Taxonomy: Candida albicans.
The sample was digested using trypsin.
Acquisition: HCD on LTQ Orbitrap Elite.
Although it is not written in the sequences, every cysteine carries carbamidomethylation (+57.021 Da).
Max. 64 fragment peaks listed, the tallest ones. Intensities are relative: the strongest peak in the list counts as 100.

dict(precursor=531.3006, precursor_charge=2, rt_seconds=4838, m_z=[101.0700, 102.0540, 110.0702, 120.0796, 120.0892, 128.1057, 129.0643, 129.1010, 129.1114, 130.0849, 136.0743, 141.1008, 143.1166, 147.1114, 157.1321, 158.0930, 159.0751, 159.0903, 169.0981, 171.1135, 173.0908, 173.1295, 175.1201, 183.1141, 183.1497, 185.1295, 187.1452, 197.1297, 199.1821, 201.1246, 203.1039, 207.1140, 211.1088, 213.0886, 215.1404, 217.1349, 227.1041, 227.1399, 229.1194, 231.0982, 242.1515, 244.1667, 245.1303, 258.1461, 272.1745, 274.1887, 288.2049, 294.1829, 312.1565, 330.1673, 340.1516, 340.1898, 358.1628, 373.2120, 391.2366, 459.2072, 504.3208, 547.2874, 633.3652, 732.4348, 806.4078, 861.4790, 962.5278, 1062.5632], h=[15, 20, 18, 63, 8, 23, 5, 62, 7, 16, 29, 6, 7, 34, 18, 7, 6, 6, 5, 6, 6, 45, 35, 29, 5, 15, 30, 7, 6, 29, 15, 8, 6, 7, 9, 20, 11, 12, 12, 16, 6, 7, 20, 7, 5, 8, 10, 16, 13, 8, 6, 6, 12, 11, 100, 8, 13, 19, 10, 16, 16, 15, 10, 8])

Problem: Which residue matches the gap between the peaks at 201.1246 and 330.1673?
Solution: The interval measures 129.0427 and matches glutamate (E), residue mass 129.0426.

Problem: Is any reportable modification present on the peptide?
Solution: None.

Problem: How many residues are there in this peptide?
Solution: A total of 9 residues.

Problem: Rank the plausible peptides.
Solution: VTEVEIPFK
Estimated confidence: firm, 99%

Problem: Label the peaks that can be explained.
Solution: y1 147.1114 | y2 294.1829 | y3 391.2366 | y4 504.3208 | y5 633.3652 | y6 732.4348 | y7 861.4790 | y8 962.5278 | b2 201.1246 | b3 330.1673 | y1-NH3 130.0849 | b2-H2O 183.1141 | b3-H2O 312.1565 | a2 173.1295 | TE-CO internal 203.1039 | EV-H2O internal 211.1088 | TE-H2O internal 213.0886 | PF-CO internal 217.1349 | EV internal 229.1194 | TE internal 231.0982 | PF internal 245.1303 | EVE-H2O internal 340.1516 | EIP internal 340.1898 | EVE internal 358.1628 | immonium F 120.0796

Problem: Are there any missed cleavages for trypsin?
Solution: Missed sites: 0.

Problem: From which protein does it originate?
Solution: Sbp1p (SBP1, Q5ANP6), residues 41 to 49.

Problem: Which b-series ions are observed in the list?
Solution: b2 and b3.

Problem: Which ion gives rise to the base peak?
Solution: It is y3 at m/z 391.2366: the last 3 residues (PFK), charge 1+.